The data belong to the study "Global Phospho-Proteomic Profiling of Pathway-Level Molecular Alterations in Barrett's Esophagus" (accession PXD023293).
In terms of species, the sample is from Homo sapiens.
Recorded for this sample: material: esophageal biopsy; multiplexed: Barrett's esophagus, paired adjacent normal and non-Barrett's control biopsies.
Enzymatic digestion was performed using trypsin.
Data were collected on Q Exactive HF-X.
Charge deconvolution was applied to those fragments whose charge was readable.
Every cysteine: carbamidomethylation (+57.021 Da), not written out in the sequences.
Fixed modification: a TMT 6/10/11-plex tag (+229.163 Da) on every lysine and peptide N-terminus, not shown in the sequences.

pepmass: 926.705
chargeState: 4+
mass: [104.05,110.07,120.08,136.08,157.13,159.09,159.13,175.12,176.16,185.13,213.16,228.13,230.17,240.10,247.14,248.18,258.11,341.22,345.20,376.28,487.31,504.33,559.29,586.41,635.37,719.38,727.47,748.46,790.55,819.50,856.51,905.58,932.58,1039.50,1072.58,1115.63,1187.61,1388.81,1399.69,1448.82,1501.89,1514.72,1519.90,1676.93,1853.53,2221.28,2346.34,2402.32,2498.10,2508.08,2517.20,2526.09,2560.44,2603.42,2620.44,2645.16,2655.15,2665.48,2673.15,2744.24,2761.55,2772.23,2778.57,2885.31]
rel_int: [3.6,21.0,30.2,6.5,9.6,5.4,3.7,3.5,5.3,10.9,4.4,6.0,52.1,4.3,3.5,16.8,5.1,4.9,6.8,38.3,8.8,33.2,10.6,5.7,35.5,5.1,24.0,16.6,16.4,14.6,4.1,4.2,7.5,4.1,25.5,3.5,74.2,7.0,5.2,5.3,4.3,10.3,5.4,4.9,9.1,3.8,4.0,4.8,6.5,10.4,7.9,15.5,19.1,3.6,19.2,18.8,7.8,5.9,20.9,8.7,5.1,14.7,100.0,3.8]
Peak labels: 376.28: y1, 504.33: y2, 635.37: y3, 748.46: y4, 819.50: y5, 932.58: y6, 2517.20: y20, 727.47: b4, 856.51: b5, 1072.58: b7, 1187.61: b8, 1399.69: b10, 1514.72: b11, 2526.09: b20, 2673.15: b21, 2772.23: b22, 2885.31: b23, 487.31: y2-NH3, 2508.08: b20-H2O, 2655.15: b21-H2O, 2498.10: a20, 2645.16: a21, 2744.24: a22, 157.13: internal LA-CO, 185.13: internal LA, 213.16: internal VL, 247.14: internal FV, 104.05: imm. M, 120.08: imm. F, 136.08: imm. Y, 230.17: tag ion
Candidate: IRLDETDDPDDYGDRESGCSFVLALMQK 99%
Molecular formula: C152[13C]8H253N39[15N]2O55S2
Calculated monoisotopic mass: 3702.7911 Da
Matched intensity: 62%
Backbone bonds with an ion: 14 of 27
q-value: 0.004
Measured neutral mass: 3702.791 Da
Residues whose order the peaks leave open: I1-D4, T6-D7, P9-D10, Y12-S20